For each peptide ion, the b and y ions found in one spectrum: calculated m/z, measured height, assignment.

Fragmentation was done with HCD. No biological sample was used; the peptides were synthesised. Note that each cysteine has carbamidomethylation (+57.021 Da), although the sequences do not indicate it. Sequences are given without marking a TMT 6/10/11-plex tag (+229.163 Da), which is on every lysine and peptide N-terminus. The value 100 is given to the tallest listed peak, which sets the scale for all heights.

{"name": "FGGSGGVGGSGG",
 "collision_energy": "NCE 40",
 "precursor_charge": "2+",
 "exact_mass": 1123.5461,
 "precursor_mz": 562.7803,
 "peaks": {"133.061": [14, "y2"],"220.093": [9, "y3"],"277.114": [2, "y4"],"334.136": [2, "y5"],"377.239": [8, "b1"],"434.260": [5, "b2"],"491.282": [6, "b3"],"578.314": [7, "b4"],"635.335": [15, "b5"],"692.357": [100, "b6"],"791.425": [16, "b7"],"848.446": [13, "b8"],"905.468": [6, "b9"]}}

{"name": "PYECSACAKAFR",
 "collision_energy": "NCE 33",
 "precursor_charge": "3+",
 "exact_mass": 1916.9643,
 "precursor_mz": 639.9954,
 "peaks": {"175.119": [100, "y1"],"322.187": [8, "y2"],"327.223": [2, "b1"],"375.745": [3, "y4++"],"393.224": [11, "y3"],"411.263": [11, "y5++"],"490.286": [15, "b2"],"491.279": [13, "y6++"],"526.797": [9, "y7++"],"570.313": [12, "y8++"],"619.329": [40, "b3"],"650.329": [61, "y9++"],"714.850": [13, "y10++"],"763.381": [35, "b9++"],"779.360": [8, "b4"],"796.382": [14, "y11++"],"798.899": [30, "b10++"],"821.519": [4, "y5"],"866.392": [14, "b5"],"872.434": [56, "b11++"],"937.429": [12, "b6"],"981.550": [6, "y6"],"1052.587": [3, "y7"],"1097.459": [2, "b7"],"1139.619": [3, "y8"],"1299.650": [3, "y9"]}}

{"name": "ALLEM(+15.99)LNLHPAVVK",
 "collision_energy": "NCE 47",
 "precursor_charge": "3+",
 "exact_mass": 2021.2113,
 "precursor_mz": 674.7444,
 "peaks": {"301.207": [50, "b1"],"371.755": [3, "y5++"],"376.276": [87, "y1"],"414.291": [67, "b2"],"475.344": [55, "y2"],"527.375": [67, "b3"],"574.413": [32, "y3"],"645.450": [23, "y4"],"656.418": [100, "b4"],"742.502": [56, "y5"],"803.453": [21, "b5"],"916.538": [5, "b6"],"1030.580": [7, "b7"]}}

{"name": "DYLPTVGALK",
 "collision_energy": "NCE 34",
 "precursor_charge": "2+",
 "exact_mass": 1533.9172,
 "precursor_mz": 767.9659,
 "peaks": {"345.197": [33, "b1"],"376.276": [30, "y1"],"457.797": [4, "y7++"],"489.360": [13, "y2"],"508.260": [59, "b2"],"514.339": [2, "y8++"],"560.397": [7, "y3"],"617.418": [35, "y4"],"621.345": [100, "b3"],"716.487": [10, "y5"],"718.397": [3, "b4"],"817.534": [6, "y6"],"819.445": [9, "b5"],"914.587": [92, "y7"],"918.513": [9, "b6"],"975.535": [4, "b7"],"1027.671": [9, "y8"],"1046.572": [6, "b8"],"1159.656": [5, "b9"],"1190.735": [7, "y9"]}}

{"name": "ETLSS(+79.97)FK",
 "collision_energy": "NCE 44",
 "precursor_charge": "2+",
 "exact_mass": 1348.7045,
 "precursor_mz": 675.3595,
 "peaks": {"359.213": [95, "b1"],"376.276": [100, "y1"],"460.260": [93, "b2"],"523.344": [21, "y2"],"573.345": [36, "b3"],"660.377": [18, "b4"]}}

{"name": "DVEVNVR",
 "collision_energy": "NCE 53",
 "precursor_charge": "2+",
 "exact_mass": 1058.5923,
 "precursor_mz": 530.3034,
 "peaks": {"175.119": [100, "y1"],"274.187": [14, "y2"],"345.197": [98, "b1"],"388.230": [4, "y3"],"444.266": [47, "b2"],"487.299": [13, "y4"],"573.308": [80, "b3"],"616.341": [3, "y5"],"672.377": [9, "b4"],"715.410": [11, "y6"],"786.419": [3, "b5"]}}

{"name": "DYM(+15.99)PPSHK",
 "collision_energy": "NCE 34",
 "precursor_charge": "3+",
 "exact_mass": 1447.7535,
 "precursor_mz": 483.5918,
 "peaks": {"257.171": [53, "y2++"],"300.687": [4, "y3++"],"345.197": [15, "b1"],"349.213": [21, "y4++"],"376.276": [62, "y1"],"397.740": [100, "y5++"],"471.257": [4, "y6++"],"508.260": [72, "b2"],"513.335": [49, "y2"],"537.250": [9, "b7++"],"552.789": [4, "y7++"],"600.367": [43, "y3"],"655.296": [74, "b3"],"697.419": [49, "y4"],"752.349": [2, "b4"],"794.472": [19, "y5"],"936.433": [4, "b6"]}}

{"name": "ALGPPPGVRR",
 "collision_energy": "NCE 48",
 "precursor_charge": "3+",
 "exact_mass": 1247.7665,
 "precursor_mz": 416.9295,
 "peaks": {"175.119": [34, "y1"],"292.685": [4, "y5++"],"301.207": [55, "b1"],"341.211": [4, "y6++"],"389.738": [1, "y7++"],"414.291": [43, "b2"],"471.313": [100, "b3"],"487.310": [1, "y4"],"584.363": [5, "y5"],"681.415": [2, "y6"]}}

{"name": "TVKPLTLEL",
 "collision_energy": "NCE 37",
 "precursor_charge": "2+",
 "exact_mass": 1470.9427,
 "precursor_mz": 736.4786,
 "peaks": {"132.102": [3, "y1"],"261.145": [4, "y2"],"331.218": [26, "b1"],"374.229": [1, "y3"],"430.286": [19, "b2"],"442.802": [5, "b4++"],"499.344": [52, "b5++"],"549.868": [100, "b6++"],"606.410": [49, "b7++"],"670.931": [61, "b8++"],"685.413": [6, "y6"],"787.544": [11, "b3"],"997.681": [3, "b5"],"1042.671": [5, "y7"],"1098.729": [3, "b6"],"1141.739": [3, "y8"]}}

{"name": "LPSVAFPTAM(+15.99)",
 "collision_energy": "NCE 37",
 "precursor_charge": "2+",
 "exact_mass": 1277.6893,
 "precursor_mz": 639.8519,
 "peaks": {"166.053": [31, "y1"],"237.090": [29, "y2"],"338.138": [5, "y3"],"343.254": [37, "b1"],"435.191": [28, "y4"],"440.307": [2, "b2"],"527.339": [12, "b3"],"582.259": [3, "y5"],"626.407": [40, "b4"],"697.445": [100, "b5"],"844.513": [53, "b6"],"1042.613": [4, "b8"]}}

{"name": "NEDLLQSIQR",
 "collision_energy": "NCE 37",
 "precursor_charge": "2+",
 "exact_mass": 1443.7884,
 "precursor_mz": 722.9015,
 "peaks": {"175.119": [60, "y1"],"303.178": [9, "y2"],"344.213": [22, "b1"],"416.262": [6, "y3"],"473.256": [19, "b2"],"503.294": [11, "y4"],"588.283": [100, "b3"],"631.352": [12, "y5"],"701.367": [70, "b4"],"744.436": [14, "y6"],"814.451": [56, "b5"],"857.520": [69, "y7"],"942.509": [28, "b6"],"972.547": [20, "y8"],"1029.541": [23, "b7"],"1101.590": [15, "y9"],"1142.625": [5, "b8"]}}

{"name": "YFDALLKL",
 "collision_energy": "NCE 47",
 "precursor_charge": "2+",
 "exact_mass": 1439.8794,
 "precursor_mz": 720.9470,
 "peaks": {"393.234": [48, "b1"],"489.360": [27, "y2"],"540.302": [12, "b2"],"602.444": [13, "y3"],"655.329": [100, "b3"],"715.528": [4, "y4"],"726.366": [42, "b4"],"786.565": [6, "y5"],"839.450": [17, "b5"],"901.592": [2, "y6"],"952.534": [4, "b6"],"1048.660": [1, "y7"]}}

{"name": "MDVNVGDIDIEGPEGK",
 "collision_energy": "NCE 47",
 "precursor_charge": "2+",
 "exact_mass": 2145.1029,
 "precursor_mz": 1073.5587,
 "peaks": {"361.211": [19, "b1"],"376.276": [8, "y1"],"433.297": [17, "y2"],"476.238": [100, "b2"],"562.340": [1, "y3"],"575.306": [13, "b3"],"659.393": [5, "y4"],"689.349": [21, "b4"],"716.414": [7, "y5"],"788.417": [2, "b5"],"845.439": [2, "b6"],"960.466": [5, "b7"],"1188.577": [1, "b9"]}}